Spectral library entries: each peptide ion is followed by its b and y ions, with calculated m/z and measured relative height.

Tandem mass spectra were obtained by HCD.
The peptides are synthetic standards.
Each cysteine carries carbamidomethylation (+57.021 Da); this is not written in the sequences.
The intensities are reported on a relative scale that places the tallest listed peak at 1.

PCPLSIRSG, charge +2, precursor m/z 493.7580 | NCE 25
163.071[0.001] <y2>,
258.091[0.556] <b2>,
319.172[0.006] <y3>,
355.143[0.003] <b3>,
365.216[0.062] <y7²⁺>,
412.726[0.008] <b7²⁺>,
432.257[0.012] <y4>,
445.232[0.105] <y8²⁺>,
456.242[0.002] <b8²⁺>,
468.228[0.008] <b4>,
519.289[0.042] <y5>,
555.260[0.003] <b5>,
729.425[1.000] <y7>,
889.456[0.045] <y8>

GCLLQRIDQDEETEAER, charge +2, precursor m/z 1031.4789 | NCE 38
175.119[0.855] <y1>,
218.059[0.750] <b2>,
304.162[0.051] <y2>,
331.143[0.618] <b3>,
375.199[0.462] <y3>,
444.228[0.167] <b4>,
504.241[0.033] <y4>,
605.289[0.429] <y5>,
728.387[0.198] <b6>,
734.332[0.206] <y6>,
745.840[0.057] <y12²⁺>,
841.471[0.039] <b7>,
863.374[0.663] <y7>,
922.953[0.051] <y15²⁺>,
956.498[1.000] <b8>,
978.401[0.123] <y8>,
1084.557[0.056] <b9>,
1106.460[0.490] <y9>,
1199.584[0.598] <b10>,
1221.487[0.281] <y10>,
1328.626[0.141] <b11>,
1334.571[0.250] <y11>,
1457.669[0.098] <b12>,
1687.759[0.046] <b14>

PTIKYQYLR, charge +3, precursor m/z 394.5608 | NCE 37
175.119[0.437] <y1>,
199.108[0.111] <b2>,
288.203[0.140] <y2>,
312.192[0.034] <b3>,
435.745[0.140] <y6²⁺>,
451.266[0.324] <y3>,
492.287[0.011] <y7²⁺>,
579.325[0.444] <y4>,
742.388[1.000] <y5>,
870.483[0.657] <y6>,
983.567[0.021] <y7>

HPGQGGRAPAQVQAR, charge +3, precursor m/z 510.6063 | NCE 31
175.119[0.033] <y1>,
235.119[0.328] <b2>,
246.156[0.004] <y2>,
292.140[0.005] <b3>,
345.675[0.010] <b7²⁺>,
374.215[0.009] <y3>,
381.194[0.006] <b8²⁺>,
385.219[0.010] <y7²⁺>,
420.199[0.005] <b4>,
473.283[0.017] <y4>,
527.299[0.008] <y10²⁺>,
555.810[0.092] <y11²⁺>,
578.802[0.005] <b12²⁺>,
601.342[0.017] <y5>,
619.839[0.158] <y12²⁺>,
642.831[0.008] <b13²⁺>,
648.350[0.824] <y13²⁺>,
672.379[0.007] <y6>,
678.350[0.016] <b14²⁺>,
696.876[1.000] <y14²⁺>,
769.432[0.035] <y7>,
840.469[0.022] <y8>

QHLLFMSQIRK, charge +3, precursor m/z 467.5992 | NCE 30
147.113[0.049] <y1>,
266.125[0.065] <b2>,
272.682[0.030] <y4²⁺>,
303.214[0.085] <y2>,
316.198[0.194] <y5²⁺>,
379.209[0.071] <b3>,
381.718[0.133] <y6²⁺>,
416.298[0.241] <y3>,
455.252[0.198] <y7²⁺>,
492.293[0.097] <b4>,
511.794[0.153] <y8²⁺>,
544.357[0.318] <y4>,
568.336[0.144] <y9²⁺>,
627.842[0.011] <b10²⁺>,
631.389[1.000] <y5>,
636.866[0.041] <y10²⁺>,
639.361[0.143] <b5>,
762.429[0.326] <y6>,
909.497[0.150] <y7>,
1022.582[0.016] <y8>

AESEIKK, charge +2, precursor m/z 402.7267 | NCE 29
147.113[0.141] <y1>,
201.087[0.464] <b2>,
275.208[0.219] <y2>,
302.687[0.059] <y5²⁺>,
367.208[0.040] <y6²⁺>,
388.292[0.159] <y3>,
417.162[0.031] <b4>,
517.334[0.078] <y4>,
604.366[1.000] <y5>,
733.409[0.189] <y6>

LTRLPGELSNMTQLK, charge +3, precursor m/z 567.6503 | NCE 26
147.113[0.088] <y1>,
215.139[0.039] <b2>,
242.666[0.006] <b4²⁺>,
260.197[0.073] <y2>,
291.192[0.023] <b5²⁺>,
310.675[0.007] <y5²⁺>,
319.703[0.025] <b6²⁺>,
367.697[0.037] <y6²⁺>,
371.240[0.061] <b3>,
384.224[0.388] <b7²⁺>,
388.255[0.057] <y3>,
411.213[0.080] <y7²⁺>,
440.766[0.286] <b8²⁺>,
467.755[0.046] <y8²⁺>,
484.282[0.128] <b9²⁺>,
484.324[0.055] <b4>,
489.303[0.326] <y4>,
541.304[0.049] <b10²⁺>,
606.824[0.064] <b11²⁺>,
609.313[0.042] <y11²⁺>,
620.344[0.291] <y5>,
638.398[0.108] <b6>,
657.348[0.021] <b12²⁺>,
665.855[0.008] <y12²⁺>,
721.377[0.021] <b13²⁺>,
734.387[0.484] <y6>,
743.906[0.068] <y13²⁺>,
767.441[1.000] <b7>,
777.919[0.019] <b14²⁺>,
794.430[0.113] <y14²⁺>,
821.419[0.786] <y7>,
880.525[0.248] <b8>,
934.503[0.119] <y8>,
967.557[0.079] <b9>,
1081.600[0.050] <b10>,
1120.567[0.024] <y10>

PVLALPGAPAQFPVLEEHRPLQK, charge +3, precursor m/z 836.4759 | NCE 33
147.113[0.019] <y1>,
197.128[0.531] <b2>,
275.171[0.015] <y2>,
310.213[0.605] <b3>,
381.250[1.000] <b4>,
388.255[0.007] <y3>,
389.738[0.009] <y6²⁺>,
485.308[0.127] <y4>,
494.334[0.175] <b5>,
575.322[0.017] <y9²⁺>,
591.386[0.011] <b6>,
673.383[0.080] <y11²⁺>,
719.445[0.036] <b8>,
746.917[0.061] <y12²⁺>,
778.468[0.121] <y6>,
810.946[0.028] <y13²⁺>,
846.465[0.018] <y14²⁺>,
894.991[0.347] <y15²⁺>,
907.511[0.074] <y7>,
930.510[0.064] <y16²⁺>,
959.021[0.058] <y17²⁺>,
1007.547[0.820] <y18²⁺>,
1015.594[0.019] <b11>,
1036.553[0.086] <y8>,
1064.089[0.083] <y19²⁺>,
1099.608[0.022] <y20²⁺>,
1149.637[0.075] <y9>,
1156.150[0.021] <y21²⁺>,
1248.706[0.038] <y10>,
1345.759[0.515] <y11>,
1492.827[0.151] <y12>,
1620.886[0.032] <y13>,
1691.923[0.011] <y14>,
1788.976[0.038] <y15>

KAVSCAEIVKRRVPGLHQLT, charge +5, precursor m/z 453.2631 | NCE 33
120.066[1.000] <y1>,
200.139[0.153] <b2>,
233.150[0.179] <y2>,
273.639[0.013] <b5²⁺>,
299.208[0.511] <b3>,
309.157[0.016] <b6²⁺>,
361.208[0.042] <y3>,
386.240[0.418] <b4>,
532.312[0.034] <b14³⁺>,
546.270[0.222] <b5>,
549.334[0.234] <y14³⁺>,
573.013[0.204] <y15³⁺>,
589.014[0.039] <b16³⁺>,
611.351[0.046] <y5>,
617.308[0.051] <b6>,
626.356[0.057] <y16³⁺>,
634.700[0.090] <b17³⁺>,
677.386[0.027] <b18³⁺>

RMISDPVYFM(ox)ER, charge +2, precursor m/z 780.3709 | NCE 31
175.119[0.117] <y1>,
288.149[0.027] <b2>,
304.162[0.020] <y2>,
350.676[0.005] <b6²⁺>,
401.233[0.008] <b3>,
481.742[0.014] <b8²⁺>,
488.265[0.019] <b4>,
555.276[0.006] <b9²⁺>,
603.292[1.000] <b5>,
761.329[0.007] <y5>,
799.413[0.056] <b7>,
957.450[0.352] <y7>,
962.476[0.050] <b8>,
1072.477[0.006] <y8>,
1109.545[0.035] <b9>,
1256.580[0.009] <b10>,
1272.593[0.005] <y10>,
1385.623[0.016] <b11>,
1403.633[0.014] <y11>

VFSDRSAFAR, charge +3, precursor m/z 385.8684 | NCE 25
175.119[0.037] <y1>,
246.156[0.005] <y2>,
247.144[0.031] <b2>,
334.176[0.003] <b3>,
354.201[0.083] <y6²⁺>,
393.224[0.011] <y3>,
411.714[0.024] <y7²⁺>,
455.230[0.931] <y8²⁺>,
455.725[0.322] <b8²⁺>,
464.262[0.018] <y4>,
528.765[1.000] <y9²⁺>,
551.294[0.022] <y5>

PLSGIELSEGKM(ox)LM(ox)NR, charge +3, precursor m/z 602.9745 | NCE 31
175.119[0.086] <y1>,
211.144[0.407] <b2>,
289.162[0.034] <y2>,
298.176[0.071] <b3>,
355.198[0.050] <b4>,
441.220[0.051] <y7²⁺>,
549.258[0.099] <y9²⁺>,
605.800[0.090] <y10²⁺>,
670.321[0.094] <y11²⁺>,
696.317[0.094] <y5>,
726.863[0.050] <y12²⁺>,
755.374[0.171] <y13²⁺>,
798.890[1.000] <y14²⁺>,
824.412[0.082] <y6>,
855.432[0.303] <y15²⁺>,
881.433[0.058] <y7>,
1097.508[0.058] <y9>